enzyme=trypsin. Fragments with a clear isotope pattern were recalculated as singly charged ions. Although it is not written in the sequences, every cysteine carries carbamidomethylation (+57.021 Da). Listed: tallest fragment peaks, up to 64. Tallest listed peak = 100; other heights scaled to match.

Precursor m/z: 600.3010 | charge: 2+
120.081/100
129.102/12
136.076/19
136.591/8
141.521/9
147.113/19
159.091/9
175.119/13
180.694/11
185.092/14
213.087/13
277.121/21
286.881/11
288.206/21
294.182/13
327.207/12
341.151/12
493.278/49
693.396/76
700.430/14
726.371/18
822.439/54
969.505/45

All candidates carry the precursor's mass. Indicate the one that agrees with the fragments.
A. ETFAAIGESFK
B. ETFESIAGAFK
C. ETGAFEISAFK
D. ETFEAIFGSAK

B, peptide ETFESIAGAFK.

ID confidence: 99%
Peak identities: {"120.081": "imm(F)", "129.102": "y1-H2O", "147.113": "y1", "213.087": "b2-H2O", "277.121": "int(FE)", "294.182": "y2", "493.278": "y5", "693.396": "y7", "822.439": "y8", "969.505": "y9"}